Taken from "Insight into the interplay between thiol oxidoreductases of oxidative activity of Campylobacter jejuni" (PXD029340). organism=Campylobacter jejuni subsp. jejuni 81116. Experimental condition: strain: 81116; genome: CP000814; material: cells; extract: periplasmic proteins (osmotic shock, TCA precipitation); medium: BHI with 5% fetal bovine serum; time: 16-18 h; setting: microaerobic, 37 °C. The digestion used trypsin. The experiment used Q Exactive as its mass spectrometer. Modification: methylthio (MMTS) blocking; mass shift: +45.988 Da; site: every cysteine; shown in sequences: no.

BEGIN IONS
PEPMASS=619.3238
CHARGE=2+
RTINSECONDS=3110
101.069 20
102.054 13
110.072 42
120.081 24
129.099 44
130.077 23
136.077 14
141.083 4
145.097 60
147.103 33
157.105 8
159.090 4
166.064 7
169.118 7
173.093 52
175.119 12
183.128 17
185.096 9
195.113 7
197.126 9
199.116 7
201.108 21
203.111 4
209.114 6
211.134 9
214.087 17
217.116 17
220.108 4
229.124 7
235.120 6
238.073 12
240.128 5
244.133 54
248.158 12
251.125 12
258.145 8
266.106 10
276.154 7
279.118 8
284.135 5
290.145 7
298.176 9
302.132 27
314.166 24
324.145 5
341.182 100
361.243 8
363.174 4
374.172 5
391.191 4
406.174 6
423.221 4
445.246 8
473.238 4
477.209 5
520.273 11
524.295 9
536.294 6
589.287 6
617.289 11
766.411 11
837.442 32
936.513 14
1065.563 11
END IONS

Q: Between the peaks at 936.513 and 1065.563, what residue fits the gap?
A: Difference 129.050, in line with glutamate (E) (residue mass 129.043).

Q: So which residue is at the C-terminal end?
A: Lysine (K)

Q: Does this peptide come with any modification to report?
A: Nope.

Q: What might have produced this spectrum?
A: TAEVANQYLTK
Confidence: very high, 99%

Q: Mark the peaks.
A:
| m/z | ion |
|---|---|
| 102.054 | immonium E |
| 136.077 | immonium Y |
| 145.097 | a2 |
| 173.093 | b2 |
| 248.158 | y2 |
| 302.132 | b3 |
| 361.243 | y3 |
| 406.174 | NQY internal |
| 477.209 | ANQY internal |
| 766.411 | y6 |
| 837.442 | y7 |
| 936.513 | y8 |
| 1065.563 | y9 |

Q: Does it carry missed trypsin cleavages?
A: None were missed.

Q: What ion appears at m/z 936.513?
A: The signal at m/z 936.513 is annotated y8: the last 8 residues (VANQYLTK), charge 1+.

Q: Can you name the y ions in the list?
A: y2, y3, y6, y7, y8 and y9.